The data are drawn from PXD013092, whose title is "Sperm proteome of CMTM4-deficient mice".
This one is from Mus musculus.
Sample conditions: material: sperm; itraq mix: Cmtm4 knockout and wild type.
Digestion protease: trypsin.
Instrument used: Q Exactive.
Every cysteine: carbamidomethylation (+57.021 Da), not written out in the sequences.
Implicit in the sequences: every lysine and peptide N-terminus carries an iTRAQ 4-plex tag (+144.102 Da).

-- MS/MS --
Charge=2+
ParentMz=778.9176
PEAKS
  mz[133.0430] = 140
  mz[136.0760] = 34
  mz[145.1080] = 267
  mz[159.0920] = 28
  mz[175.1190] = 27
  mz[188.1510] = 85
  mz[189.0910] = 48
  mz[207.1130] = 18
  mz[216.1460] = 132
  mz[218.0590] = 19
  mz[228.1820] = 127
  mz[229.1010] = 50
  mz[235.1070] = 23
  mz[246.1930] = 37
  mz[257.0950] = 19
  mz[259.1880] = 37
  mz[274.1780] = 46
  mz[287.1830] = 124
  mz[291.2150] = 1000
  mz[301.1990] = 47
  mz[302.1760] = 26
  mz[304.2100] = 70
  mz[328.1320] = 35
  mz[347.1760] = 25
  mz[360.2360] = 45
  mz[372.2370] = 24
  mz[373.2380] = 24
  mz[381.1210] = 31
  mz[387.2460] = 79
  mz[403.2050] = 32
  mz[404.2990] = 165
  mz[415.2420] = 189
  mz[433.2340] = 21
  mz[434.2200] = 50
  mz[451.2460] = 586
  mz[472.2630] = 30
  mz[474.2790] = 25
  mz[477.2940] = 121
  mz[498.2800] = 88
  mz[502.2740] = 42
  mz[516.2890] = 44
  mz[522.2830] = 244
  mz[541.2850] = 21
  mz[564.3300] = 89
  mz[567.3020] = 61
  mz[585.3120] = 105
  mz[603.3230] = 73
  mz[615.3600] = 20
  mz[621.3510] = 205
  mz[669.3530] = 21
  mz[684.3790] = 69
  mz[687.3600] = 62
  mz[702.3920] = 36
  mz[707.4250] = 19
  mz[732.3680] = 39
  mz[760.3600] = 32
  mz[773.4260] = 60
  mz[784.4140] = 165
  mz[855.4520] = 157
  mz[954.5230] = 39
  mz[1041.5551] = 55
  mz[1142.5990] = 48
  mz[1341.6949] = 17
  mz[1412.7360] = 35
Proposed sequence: AAQTSVAYGCIK - almost certain, 99%
Formula: C62[13C]6H113N17[15N]2O20S
Precursor mass error: -4.2 ppm
Share of listed intensity explained: 63%
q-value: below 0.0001
Protein match: Arginine--tRNA ligase, cytoplasmic (Rars1, Q9D0I9)
Stretches of unproven order: none
Interpreted peaks:
291.2150: y1
404.2990: y2
564.3300: y3
621.3510: y4
784.4140: y5
855.4520: y6
954.5230: y7
1041.5551: y8
1142.5990: y9
1341.6949: y11
216.1460: b1
287.1830: b2
415.2420: b3
516.2890: b4
603.3230: b5
702.3920: b6
773.4260: b7
498.2800: b4-H2O
585.3120: b5-H2O
684.3790: b6-H2O
188.1510: a1
259.1880: a2
387.2460: a3
207.1130: int(AY-CO)
218.0590: int(GC)
235.1070: int(AY)
381.1210: int(YGC)
133.0430: imm C(cam)
136.0760: imm Y
145.1080: cleaved tag